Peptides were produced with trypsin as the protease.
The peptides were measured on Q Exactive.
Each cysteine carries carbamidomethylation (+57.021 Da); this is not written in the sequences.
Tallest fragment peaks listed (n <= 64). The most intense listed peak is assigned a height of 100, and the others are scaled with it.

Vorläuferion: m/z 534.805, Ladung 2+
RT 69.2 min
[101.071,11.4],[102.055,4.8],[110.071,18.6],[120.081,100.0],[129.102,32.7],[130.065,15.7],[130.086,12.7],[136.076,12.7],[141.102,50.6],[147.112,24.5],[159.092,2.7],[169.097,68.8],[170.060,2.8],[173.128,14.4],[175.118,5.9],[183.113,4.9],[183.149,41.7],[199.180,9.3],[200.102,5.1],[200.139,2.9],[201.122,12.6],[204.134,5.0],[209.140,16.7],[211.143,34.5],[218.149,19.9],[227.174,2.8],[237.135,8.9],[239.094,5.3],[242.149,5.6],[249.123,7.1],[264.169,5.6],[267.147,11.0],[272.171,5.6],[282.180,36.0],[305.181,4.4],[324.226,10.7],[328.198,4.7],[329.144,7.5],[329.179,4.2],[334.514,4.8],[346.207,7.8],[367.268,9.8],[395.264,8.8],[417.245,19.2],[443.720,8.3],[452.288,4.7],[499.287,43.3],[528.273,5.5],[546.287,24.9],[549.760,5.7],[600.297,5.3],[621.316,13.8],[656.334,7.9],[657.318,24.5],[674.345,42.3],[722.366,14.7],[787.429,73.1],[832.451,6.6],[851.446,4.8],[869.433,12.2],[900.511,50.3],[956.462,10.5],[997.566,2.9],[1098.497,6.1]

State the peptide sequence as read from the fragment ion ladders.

Given a precursor m/z of 534.805 and a charge of 2+, the neutral mass equals 1067.595 Da.

y fragments, read from the C-terminus, starting with one water and one proton (19.018):
y1 147.112: +128.094 = K
y2 218.149: +71.037 = A
y3 346.207: +128.058 = Q
y4 417.245: +71.038 = A
y5 546.287: +129.042 = E
y6 674.345: +128.058 = Q
y7 787.429: +113.084 = L/I
y8 900.511: +113.082 = L/I
y9 997.566: +97.055 = P
Between the last y ion and the whole peptide (MH+): 71.04 = A

b series read N-terminus first; origin at a proton (1.007):
b2 169.097: +168.090 = possibly A + P
b3 282.180: +113.083 = L/I
b4 395.264: +113.084 = L/I

The assignment is APLLQEAQAK, and calculation gives its mass as 1067.598 Da. The mass differences alone cannot distinguish L from I.

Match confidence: 99%
Peak assignments:
101.071: imm(Q)
102.055: imm(E)
129.102: y1-18
130.086: y1-17
141.102: a2
147.112: y1
169.097: b2
183.149: internal-PL-28
199.180: internal-LL-28
200.102: internal-AQ
200.139: y2-18
201.122: y2-17
211.143: internal-PL
218.149: y2
227.174: internal-LL
242.149: internal-LQ
264.169: b3-18
282.180: b3
324.226: internal-PLL
328.198: y3-18
329.144: internal-QEA
329.179: y3-17
346.207: y3
367.268: a4
395.264: b4
417.245: y4
452.288: internal-PLLQ
499.287: y9^2+
528.273: y5-18
546.287: y5
656.334: y6-18
657.318: y6-17
674.345: y6
787.429: y7
900.511: y8
997.566: y9
Looks chimeric with: ISFTGSTATGK [z=2] - y2 204.134, y3 305.181, y7 621.316, y8 722.366, y9 869.433, y10 956.462